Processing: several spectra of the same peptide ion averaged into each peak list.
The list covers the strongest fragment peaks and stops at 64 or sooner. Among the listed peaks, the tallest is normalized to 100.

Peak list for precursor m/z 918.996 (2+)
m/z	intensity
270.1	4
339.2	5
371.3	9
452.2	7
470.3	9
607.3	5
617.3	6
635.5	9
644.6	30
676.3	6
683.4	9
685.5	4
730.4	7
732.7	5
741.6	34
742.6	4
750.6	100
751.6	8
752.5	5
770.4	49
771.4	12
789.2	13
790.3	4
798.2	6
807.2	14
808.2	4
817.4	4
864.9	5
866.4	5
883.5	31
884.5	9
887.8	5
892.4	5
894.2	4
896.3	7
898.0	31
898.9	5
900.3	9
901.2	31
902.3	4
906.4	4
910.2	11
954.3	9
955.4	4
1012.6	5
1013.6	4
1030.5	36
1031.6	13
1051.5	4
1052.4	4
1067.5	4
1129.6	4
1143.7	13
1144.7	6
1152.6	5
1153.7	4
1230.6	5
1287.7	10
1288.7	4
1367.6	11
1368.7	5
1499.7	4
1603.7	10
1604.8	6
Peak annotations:
- 371.3: y3 +HSK
- 470.3: y4 +V
- 683.4: y6 +NV
- 770.4: y7 +S
- 883.5: y8 +I
- 1030.5: y9 +F
- 1143.7: y10 +L
- 1230.6: y11 +S
- 1287.7: y12 +G
- 644.6: y12²⁺
- 1499.7: y14 +PD
- 750.6: y14²⁺
- 607.3: b6
- 954.3: b9 +SLF
- 1067.5: b10 +I
- 1367.6: b13 +SNV
- 1603.7: b15 +VH
- 452.2: y4-H2O
- 866.4: y8-NH3
- 1012.6: y9-H2O
- 635.5: y12-H2O²⁺
- 741.6: y14-H2O²⁺
- 676.3: b7-H2O
- 807.2: y15²⁺ or b8
- 910.2: p-H2O²⁺
- 771.4: y7 isotope
- 884.5: y8 isotope
- 955.4: b9 isotope
- 1031.6: y9 isotope
- 1144.7: y10 isotope
- 1288.7: y12 isotope
- 1368.7: b13 isotope
- 1604.8: b15 isotope
Suggested sequence: Q(-17.03)LLPDGSLFISNVVHSK
Conf.: 99%
PTMs: cyclisation to pyroglutamate on Q1
Chemical formula: C84H133N21O25
Intensity explained: 70%
Bond coverage: 11 of 16
Source protein: Neogenin (Neo1, P97603)
Protein positions: 71-87
Order taken from the database: Q1-L3, P4-D5, N12-V13, S16-K17

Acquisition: The sample comes from Rattus norvegicus. The technique used to fragment the peptides was CID. Fragment m/z values are accurate only to about 0.5.